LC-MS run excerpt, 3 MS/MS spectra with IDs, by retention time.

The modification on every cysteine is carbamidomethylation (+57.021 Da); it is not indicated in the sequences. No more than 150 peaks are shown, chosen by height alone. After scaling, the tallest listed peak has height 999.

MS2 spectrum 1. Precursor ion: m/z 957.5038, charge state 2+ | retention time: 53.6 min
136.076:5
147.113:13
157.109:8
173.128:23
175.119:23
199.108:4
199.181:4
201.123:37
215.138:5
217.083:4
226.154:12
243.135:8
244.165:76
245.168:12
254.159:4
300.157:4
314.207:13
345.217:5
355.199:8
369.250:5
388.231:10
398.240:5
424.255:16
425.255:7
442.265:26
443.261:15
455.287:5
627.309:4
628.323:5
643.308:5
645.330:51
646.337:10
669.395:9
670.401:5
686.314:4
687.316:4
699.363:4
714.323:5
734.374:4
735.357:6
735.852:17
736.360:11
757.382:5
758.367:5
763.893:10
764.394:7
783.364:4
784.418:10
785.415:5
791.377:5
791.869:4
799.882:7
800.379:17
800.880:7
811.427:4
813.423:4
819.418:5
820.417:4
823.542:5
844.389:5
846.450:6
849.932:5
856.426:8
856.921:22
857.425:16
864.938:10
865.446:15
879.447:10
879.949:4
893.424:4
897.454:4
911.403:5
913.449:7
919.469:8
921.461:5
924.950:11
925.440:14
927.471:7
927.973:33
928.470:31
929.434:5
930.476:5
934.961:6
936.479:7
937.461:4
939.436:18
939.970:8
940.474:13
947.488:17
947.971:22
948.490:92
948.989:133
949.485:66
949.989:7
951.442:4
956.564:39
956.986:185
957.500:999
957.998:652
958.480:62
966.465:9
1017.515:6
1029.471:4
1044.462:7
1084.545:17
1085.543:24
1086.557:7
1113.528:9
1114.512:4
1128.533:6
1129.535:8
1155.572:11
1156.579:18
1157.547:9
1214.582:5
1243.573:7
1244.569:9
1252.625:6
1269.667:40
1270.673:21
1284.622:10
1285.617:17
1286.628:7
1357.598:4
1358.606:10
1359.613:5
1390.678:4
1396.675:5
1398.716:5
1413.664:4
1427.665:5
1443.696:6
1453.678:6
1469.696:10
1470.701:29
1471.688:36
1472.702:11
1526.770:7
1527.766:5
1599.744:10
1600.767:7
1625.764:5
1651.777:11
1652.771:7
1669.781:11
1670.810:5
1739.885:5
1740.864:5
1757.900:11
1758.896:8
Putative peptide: RPYVIAGLHFDQEVNR
Match probability: 0.99
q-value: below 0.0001
Assignments:
957.50 → p++
958.00 → p++ M+1
948.99 → p-NH3++
948.49 → p-H2O++
949.49 → p-NH3++ M+1
645.33 → y5
1269.67 → b11
175.12 → y1
1270.67 → b11 M+1
1285.62 → y11
1757.90 → y15
763.89 → b13++
646.34 → y5 M+1
388.23 → y3
879.45 → y15++
1157.55 → y9
1758.90 → y15 M+1
157.11 → y1-H2O
1526.77 → b13
949.99 → p-NH3++ M+2
1286.63 → y11 M+1
764.39 → b13++ M+1
1252.63 → b11-NH3
643.31 → y11++
1527.77 → b13 M+1
1740.86 → y15-NH3
136.08 → immonium Y
1214.58 → y10
1398.72 → y12
1739.89 → b15
879.95 → y15++ M+1
627.31 → y5-H2O
699.36 → b12++
813.42 → b14++
254.16 → b2

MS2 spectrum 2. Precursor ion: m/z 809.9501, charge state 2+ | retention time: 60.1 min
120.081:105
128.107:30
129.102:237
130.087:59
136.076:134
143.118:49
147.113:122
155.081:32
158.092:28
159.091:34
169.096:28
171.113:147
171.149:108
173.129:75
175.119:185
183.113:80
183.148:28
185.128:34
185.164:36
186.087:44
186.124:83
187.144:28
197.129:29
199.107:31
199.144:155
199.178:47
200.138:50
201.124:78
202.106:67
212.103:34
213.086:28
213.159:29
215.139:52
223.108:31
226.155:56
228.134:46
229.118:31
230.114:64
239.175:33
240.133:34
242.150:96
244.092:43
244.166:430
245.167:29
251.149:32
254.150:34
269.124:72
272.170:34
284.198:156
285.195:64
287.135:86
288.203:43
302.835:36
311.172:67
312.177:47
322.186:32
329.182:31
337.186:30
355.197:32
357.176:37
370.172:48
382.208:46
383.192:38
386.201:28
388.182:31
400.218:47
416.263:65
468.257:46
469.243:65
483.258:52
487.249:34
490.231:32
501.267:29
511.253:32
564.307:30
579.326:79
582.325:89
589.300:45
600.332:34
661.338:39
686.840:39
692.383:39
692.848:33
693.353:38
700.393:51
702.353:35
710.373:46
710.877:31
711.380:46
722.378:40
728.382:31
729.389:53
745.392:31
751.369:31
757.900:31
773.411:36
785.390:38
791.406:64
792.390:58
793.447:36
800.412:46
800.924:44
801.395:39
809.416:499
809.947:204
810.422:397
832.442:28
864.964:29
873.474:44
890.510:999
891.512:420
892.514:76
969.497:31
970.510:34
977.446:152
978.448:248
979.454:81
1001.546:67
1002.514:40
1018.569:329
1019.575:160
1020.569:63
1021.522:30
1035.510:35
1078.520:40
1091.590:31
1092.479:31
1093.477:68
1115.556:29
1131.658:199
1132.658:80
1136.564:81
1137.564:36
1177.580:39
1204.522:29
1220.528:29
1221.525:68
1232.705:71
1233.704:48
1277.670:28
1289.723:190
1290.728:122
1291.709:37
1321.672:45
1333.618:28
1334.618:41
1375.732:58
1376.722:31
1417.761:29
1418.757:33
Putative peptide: VTQGTLQPTLYQIR selected as M+1
Match probability: 0.90
Runners-up: VVVGKTFDAIVMDPK, 0.05
Assignments (best match):
890.51 → y7
891.51 → y7 M+1
1018.57 → y8
1131.66 → y9
1289.72 → y11
175.12 → y1
1019.58 → y8 M+1
136.08 → immonium Y
1290.73 → y11 M+1
582.33 → b6-H2O
287.14 → internal TQG
183.11 → b2-H2O
1132.66 → y9 M+1
579.33 → y4
201.12 → b2
892.51 → y7 M+2
173.13 → a2
269.12 → internal TQG-H2O
1232.71 → y10
1001.55 → y8-NH3
311.17 → b3-H2O
469.24 → b5-H2O
416.26 → y3
1020.57 → y8 M+2
700.39 → y12-H2O++
1233.70 → y10 M+1
400.22 → internal QGTL
873.47 → y7-NH3
288.20 → y2
600.33 → b6
487.25 → b5
329.18 → b3
388.18 → internal TQGT
158.09 → y1-NH3
386.20 → b4
Likely also present: VALLQDPEFYEHR/2 at m/z 808.91, with b2 171.11, b3 284.20, y2 312.18, y7 977.45, y8 1092.48, y9 1220.53, y10 1333.62

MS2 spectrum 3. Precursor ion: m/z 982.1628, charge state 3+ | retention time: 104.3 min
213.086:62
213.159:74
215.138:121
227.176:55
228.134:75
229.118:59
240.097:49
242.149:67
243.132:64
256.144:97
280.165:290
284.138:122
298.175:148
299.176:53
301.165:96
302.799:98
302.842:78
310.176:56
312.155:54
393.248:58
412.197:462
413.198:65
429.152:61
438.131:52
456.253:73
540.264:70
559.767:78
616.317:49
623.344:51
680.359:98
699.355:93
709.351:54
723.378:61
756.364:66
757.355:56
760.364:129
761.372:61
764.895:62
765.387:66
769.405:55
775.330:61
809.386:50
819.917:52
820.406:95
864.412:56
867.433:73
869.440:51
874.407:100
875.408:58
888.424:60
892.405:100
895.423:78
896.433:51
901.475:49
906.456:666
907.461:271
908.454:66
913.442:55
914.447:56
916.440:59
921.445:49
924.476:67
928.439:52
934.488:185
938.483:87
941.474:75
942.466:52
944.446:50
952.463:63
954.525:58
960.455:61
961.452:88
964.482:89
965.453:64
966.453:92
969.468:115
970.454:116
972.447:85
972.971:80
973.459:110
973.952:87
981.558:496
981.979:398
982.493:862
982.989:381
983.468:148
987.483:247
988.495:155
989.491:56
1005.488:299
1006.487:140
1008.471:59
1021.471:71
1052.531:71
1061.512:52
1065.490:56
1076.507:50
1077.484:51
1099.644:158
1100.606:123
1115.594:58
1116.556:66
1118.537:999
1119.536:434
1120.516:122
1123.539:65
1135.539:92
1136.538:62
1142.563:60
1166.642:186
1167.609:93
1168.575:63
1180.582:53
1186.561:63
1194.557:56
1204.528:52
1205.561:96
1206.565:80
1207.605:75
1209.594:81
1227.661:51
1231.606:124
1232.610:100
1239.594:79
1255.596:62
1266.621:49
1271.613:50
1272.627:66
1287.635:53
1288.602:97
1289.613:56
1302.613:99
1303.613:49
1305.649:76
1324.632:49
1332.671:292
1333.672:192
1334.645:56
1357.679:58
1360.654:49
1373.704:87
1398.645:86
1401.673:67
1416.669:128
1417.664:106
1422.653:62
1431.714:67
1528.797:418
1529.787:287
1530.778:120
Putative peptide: LVGSTADM[Oxidation]TLPWQPVTLPDPEGFLTDK
Match probability: 0.90
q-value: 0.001 | Protein's organism: Mus musculus
Assignments:
1118.54 → y10
906.46 → y8
412.20 → internal PWQ
1119.54 → y10 M+1
1528.80 → y14
1005.49 → b10
1332.67 → y12
280.17 → internal PVT-H2O
1529.79 → y14 M+1
907.46 → y8 M+1
987.48 → b10-H2O
1333.67 → y12 M+1
988.50 → b10-H2O M+1
298.18 → internal PVT
1006.49 → b10 M+1
1416.67 → b13
1231.61 → y11
1530.78 → y14 M+2
1417.66 → b13 M+1
892.41 → b9
1232.61 → y11 M+1
874.41 → b9-H2O
680.36 → y6
1288.60 → b12
820.41 → y15-NH3++
1398.65 → b13-H2O
559.77 → y10++
213.16 → b2
1021.47 → y9
1431.71 → y13
413.20 → internal PWQ M+1
764.90 → y14++
1142.56 → y20-NH3++
875.41 → b9-H2O M+1
1357.68 → y25-H2O++
864.41 → a9
989.49 → b10-H2O M+2
1289.61 → b12 M+1
913.44 → y16-NH3++
299.18 → internal PVT M+1
819.92 → y15-H2O++
623.34 → y5
809.39 → y7
616.32 → y11++

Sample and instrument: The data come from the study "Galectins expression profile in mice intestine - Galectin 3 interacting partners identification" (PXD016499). The specimen is from Mus musculus. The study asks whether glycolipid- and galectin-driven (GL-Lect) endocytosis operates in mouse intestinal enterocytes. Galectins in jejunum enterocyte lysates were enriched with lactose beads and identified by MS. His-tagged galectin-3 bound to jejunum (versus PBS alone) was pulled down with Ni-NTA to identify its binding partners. Sample conditions: strain: C57BL/6; material: jejunum enterocytes. The digestion used trypsin. Spectra were acquired by HCD fragmentation.